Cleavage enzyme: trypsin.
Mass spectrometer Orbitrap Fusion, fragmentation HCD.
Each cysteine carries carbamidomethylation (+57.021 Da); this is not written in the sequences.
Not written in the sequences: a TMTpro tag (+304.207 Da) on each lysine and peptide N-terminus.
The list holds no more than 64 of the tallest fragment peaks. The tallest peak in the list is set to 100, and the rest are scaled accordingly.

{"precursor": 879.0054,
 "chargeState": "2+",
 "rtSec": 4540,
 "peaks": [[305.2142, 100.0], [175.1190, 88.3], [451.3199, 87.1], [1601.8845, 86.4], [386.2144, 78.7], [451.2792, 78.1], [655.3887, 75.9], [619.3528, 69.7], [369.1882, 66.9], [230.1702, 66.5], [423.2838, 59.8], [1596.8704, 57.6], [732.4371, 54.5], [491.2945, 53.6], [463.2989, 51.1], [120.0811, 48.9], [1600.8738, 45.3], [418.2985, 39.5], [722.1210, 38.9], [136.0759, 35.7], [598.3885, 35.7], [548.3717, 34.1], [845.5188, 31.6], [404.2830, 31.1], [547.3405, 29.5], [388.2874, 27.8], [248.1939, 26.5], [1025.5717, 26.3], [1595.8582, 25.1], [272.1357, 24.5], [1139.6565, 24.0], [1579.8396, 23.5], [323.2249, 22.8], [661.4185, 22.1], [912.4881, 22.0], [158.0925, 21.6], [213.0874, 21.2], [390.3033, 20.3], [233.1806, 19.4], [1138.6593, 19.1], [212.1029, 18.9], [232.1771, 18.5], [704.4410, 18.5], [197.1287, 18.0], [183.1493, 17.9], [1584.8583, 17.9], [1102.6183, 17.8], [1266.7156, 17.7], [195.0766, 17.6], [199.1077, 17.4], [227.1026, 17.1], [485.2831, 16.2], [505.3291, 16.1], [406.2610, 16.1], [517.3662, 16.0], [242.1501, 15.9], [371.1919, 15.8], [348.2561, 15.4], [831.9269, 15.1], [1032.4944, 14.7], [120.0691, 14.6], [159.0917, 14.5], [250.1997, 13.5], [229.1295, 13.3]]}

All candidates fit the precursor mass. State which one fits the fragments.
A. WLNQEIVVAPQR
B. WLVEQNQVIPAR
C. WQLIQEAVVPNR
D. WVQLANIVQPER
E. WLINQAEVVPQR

(C)
Tally of matched b and y ions: 3 for A, 3 for B, 13 for C, 3 for D and 3 for E.

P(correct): 99%
Fragment ions: {"175.12": "y1", "386.21": "y3", "485.28": "y4", "655.39": "y6", "912.49": "y8", "1025.57": "y9", "1138.66": "y10", "1266.72": "y11", "491.29": "b1", "619.35": "b2", "732.44": "b3", "845.52": "b4", "1102.62": "b6", "158.09": "y1-NH3", "272.14": "y2-NH3", "369.19": "y3-NH3", "463.30": "a1", "704.44": "a3", "371.19": "int(IQE)", "159.09": "imm. W", "305.21": "tag ion", "1139.66": "y10 13C"}